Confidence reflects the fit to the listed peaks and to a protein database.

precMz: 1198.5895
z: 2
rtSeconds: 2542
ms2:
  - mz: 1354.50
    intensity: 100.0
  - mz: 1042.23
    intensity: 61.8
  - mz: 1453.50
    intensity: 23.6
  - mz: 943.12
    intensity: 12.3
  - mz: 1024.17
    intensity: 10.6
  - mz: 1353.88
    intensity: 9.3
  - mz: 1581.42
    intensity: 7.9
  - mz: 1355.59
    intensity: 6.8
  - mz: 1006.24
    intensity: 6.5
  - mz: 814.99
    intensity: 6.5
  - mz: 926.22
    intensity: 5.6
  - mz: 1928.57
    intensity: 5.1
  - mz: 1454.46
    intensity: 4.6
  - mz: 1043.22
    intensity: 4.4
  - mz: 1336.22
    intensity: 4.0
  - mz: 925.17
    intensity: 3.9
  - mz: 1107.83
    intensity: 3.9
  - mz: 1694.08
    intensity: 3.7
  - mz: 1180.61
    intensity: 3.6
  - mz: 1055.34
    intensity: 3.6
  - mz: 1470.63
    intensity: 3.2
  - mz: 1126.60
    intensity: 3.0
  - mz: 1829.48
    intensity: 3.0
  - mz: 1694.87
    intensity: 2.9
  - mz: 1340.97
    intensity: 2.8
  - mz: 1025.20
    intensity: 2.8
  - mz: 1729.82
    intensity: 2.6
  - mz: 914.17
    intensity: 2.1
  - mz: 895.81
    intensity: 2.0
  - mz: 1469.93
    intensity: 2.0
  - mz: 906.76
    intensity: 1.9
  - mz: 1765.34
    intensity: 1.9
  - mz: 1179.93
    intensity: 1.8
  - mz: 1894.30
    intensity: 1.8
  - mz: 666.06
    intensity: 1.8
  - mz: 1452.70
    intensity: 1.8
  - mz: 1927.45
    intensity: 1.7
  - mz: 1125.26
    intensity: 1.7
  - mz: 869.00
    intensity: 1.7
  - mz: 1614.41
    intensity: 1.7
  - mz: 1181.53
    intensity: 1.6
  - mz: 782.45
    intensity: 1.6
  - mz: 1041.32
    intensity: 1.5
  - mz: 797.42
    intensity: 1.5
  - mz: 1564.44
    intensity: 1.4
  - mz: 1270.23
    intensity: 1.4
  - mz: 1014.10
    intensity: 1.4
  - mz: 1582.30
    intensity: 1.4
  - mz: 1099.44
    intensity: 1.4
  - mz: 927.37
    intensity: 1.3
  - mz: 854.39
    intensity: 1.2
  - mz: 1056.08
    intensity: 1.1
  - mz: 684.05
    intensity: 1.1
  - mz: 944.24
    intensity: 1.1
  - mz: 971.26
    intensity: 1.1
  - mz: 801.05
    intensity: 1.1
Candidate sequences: {"ASTLEEALQVPMAEGSTEEYIK": "fairly confident"}
Mods: none; Theoretical neutral mass: 2395.1465 Da; Protein: Elongation factor Ts (tsf, B2UPX5); Protein's organism: Akkermansia muciniphila; Neutral mass: 2395.164 Da; Order not fixed by the main ion series: A1-L8, P11-M12, G15-K22
Annotated peaks: 1354.50 [y(12)]; 1042.23 [b(10)]; 1453.50 [y(13)]; 943.12 [b(9)]; 1024.17 [b(10)-H2O]; 1581.42 [y(14)]; 1355.59 [y(12) M+1]; 814.99 [b(8)]; 1454.46 [y(13) M+1]; 1043.22 [b(10) M+1]; 925.17 [b(9)-H2O]; 1055.34 [y(9)]; 1470.63 [b(14)]; 1126.60 [y(10)]; 1582.30 [y(14) M+1]; 944.24 [b(9) M+1]

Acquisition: Species of origin: Akkermansia muciniphila ATCC BAA-835. Conditions of this sample: strain: Muc T (ATCC BAA-835); material: cells; genotype: wild type; medium: basal medium with 0.5% purified mucin; time: 15 h. Proteins were cut into peptides with trypsin. Spectra from LTQ Orbitrap, fragmentation method CID. The fragment scans are low resolution (about ±0.5 m/z).